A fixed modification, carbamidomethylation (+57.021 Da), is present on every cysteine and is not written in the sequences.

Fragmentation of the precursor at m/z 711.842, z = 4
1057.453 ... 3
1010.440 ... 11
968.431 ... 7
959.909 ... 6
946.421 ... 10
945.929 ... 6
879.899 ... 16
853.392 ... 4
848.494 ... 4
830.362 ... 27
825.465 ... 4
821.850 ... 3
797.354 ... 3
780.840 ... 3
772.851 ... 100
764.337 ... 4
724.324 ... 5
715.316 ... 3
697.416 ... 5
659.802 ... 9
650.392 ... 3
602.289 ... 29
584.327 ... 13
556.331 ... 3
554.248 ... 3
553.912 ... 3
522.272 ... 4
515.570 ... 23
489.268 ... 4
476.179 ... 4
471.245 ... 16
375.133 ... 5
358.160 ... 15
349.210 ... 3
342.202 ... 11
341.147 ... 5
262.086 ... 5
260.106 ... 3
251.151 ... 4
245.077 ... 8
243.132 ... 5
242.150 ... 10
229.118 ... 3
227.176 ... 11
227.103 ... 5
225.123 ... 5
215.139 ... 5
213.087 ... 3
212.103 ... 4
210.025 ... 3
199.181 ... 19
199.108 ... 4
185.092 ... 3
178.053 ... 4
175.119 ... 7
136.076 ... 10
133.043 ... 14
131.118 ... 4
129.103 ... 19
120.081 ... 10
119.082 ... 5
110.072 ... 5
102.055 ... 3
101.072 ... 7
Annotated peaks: 175.119 -> y1+ +R | 522.272 -> y9++ | 602.289 -> y10++ +C | 659.802 -> y11++ +D | 724.324 -> y12++ +E | 772.851 -> y13++ +P | 515.570 -> y13+++ | 830.362 -> y14++ +D | 553.912 -> y14+++ | 879.899 -> y15++ +V | 959.909 -> y16++ +C | 1010.440 -> y17++ +T | 227.176 -> b2+ +IL | 342.202 -> b3+ +D | 471.245 -> b4+ +E | 584.327 -> b5+ +L | 697.416 -> b6+ +L | 825.465 -> b7+ +Q | 715.316 -> y12-H2O++ | 764.337 -> y13-NH3++ | 821.850 -> y14-NH3++ | 199.181 -> a2+ | 556.331 -> a5+ | 185.092 -> internal DP-CO | 199.108 -> internal PE-CO | 213.087 -> internal DP | 215.139 -> internal EL-CO | 225.123 -> internal EL-H2O | 227.103 -> internal PE | 229.118 -> internal LD | 242.150 -> internal LQ | 243.132 -> internal EL | 245.077 -> internal DE | 260.106 -> internal CV | 262.086 -> internal TC | 358.160 -> internal LDE | 375.133 -> internal CVD | 476.179 -> internal TCVD | 101.072 -> imm Q | 102.055 -> imm E | 133.043 -> imm C(cam) | 554.248 -> y14+++ isotope
Interpretation: ILDELLQTCVDPEDCPVCEVAGRR
Reliability: 0.99
Modified residues: only the fixed ones
Formula: C117H194N34O42S3
Calculated monoisotopic mass: 2843.3252 Da
Share of listed intensity explained: 79%
Bond coverage: 15 of 23

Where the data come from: The sample analysed here came from Homo sapiens. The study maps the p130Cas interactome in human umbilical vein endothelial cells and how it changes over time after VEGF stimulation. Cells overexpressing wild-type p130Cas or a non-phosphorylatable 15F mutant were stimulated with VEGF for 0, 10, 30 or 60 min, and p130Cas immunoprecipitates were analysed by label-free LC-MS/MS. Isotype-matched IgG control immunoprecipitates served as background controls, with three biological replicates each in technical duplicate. Conditions of this sample: strain: HUVEC; material: endothelial cell lysate immunoprecipitate; method: nanoLC-MS/MS Q Exactive, label-free DDA. Protein cleavage by trypsin. The data were collected using HCD fragmentation.